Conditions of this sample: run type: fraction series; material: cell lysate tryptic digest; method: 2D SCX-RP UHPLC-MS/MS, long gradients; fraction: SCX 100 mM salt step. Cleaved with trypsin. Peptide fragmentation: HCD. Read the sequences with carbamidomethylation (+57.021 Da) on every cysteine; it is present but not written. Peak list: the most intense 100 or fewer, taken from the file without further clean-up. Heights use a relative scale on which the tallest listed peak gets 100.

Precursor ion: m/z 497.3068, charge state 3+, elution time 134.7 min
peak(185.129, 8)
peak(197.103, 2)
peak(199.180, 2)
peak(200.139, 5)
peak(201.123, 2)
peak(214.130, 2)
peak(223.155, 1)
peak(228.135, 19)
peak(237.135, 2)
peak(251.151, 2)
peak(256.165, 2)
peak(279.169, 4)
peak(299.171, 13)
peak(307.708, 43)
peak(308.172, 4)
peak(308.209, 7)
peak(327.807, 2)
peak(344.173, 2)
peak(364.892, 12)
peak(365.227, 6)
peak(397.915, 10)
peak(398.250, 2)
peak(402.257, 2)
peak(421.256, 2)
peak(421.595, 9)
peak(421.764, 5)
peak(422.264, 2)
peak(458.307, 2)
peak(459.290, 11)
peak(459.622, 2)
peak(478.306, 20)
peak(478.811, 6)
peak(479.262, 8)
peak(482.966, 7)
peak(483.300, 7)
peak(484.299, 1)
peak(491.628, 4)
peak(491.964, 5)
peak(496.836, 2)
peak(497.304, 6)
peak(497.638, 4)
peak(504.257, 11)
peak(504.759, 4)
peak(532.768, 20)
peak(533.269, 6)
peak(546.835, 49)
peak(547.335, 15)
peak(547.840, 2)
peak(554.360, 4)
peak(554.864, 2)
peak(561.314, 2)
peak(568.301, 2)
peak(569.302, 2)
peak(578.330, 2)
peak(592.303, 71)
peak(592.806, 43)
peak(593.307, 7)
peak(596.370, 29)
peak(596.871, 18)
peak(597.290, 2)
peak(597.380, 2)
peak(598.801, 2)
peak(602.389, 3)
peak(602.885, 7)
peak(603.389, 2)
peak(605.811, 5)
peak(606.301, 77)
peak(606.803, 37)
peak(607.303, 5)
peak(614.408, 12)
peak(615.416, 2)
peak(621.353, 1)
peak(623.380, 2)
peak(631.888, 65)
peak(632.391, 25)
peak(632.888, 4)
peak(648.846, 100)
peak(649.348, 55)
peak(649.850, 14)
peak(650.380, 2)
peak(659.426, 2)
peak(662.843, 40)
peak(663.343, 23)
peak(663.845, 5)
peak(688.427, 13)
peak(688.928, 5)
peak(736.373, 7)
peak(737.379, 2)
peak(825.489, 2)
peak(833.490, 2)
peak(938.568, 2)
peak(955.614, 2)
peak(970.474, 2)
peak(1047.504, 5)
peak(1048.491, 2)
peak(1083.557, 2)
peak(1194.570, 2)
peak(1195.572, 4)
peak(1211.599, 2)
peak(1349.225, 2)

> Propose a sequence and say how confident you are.
(carb)-ALAVHLLDLGLRR - confident, 99%

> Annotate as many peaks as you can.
{"614.408": "y5", "307.708": "y5^2", "421.764": "y7^2", "478.306": "y8^2", "546.835": "y9^2", "596.370": "y10^2", "397.915": "y10^3", "631.888": "y11^2", "421.595": "y11^3", "688.427": "y12^2", "459.290": "y12^3", "228.135": "b2", "299.171": "b3", "597.380": "y5-NH3", "825.489": "y7-NH3", "623.380": "y11-NH3^2", "200.139": "a2", "491.628": "parent-NH3^3", "497.304": "parent^3", "308.172": "AVH internal", "421.256": "LAVH internal", "479.262": "HLLD internal", "308.209": "y5^2 M+1", "398.250": "y10^3 M+1", "422.264": "y7^2 M+1", "459.622": "y12^3 M+1", "478.811": "y8^2 M+1", "491.964": "parent-NH3^3 M+1", "497.638": "parent^3 M+1", "547.335": "y9^2 M+1", "547.840": "y9^2 M+2", "596.871": "y10^2 M+1", "615.416": "y5 M+1", "632.391": "y11^2 M+1", "632.888": "y11^2 M+2", "688.928": "y12^2 M+1"}